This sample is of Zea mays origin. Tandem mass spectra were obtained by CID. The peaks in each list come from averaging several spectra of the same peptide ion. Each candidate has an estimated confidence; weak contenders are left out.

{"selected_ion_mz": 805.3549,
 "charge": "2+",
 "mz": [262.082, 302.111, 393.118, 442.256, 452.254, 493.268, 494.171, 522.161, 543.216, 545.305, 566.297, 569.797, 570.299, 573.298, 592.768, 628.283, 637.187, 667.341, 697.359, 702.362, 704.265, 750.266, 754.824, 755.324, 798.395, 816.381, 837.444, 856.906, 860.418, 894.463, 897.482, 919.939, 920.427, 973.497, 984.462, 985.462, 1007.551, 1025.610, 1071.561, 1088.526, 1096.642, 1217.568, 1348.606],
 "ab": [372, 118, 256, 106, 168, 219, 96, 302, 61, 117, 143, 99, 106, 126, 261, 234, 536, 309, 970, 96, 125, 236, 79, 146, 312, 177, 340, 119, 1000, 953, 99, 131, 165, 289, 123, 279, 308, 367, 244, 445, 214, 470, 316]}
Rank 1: TC(cam)MEDIYGFFAGAK (99%)
Molecular formula: C72H104N16O22S2 | Theoretical neutral mass: 1608.6953 Da | Bond coverage: 8 of 13 | Order not fixed by the main ion series: G8-F9, F10-K14
Interpreted peaks:
y5 493.268
y7 697.359
y8 860.418
y9 973.497
y10 1088.526
y11 1217.568
y12 1348.606
y13++ 754.824
b2 262.082
b3 393.118
b4 522.161
b5 637.187
b6 750.266
a4 494.171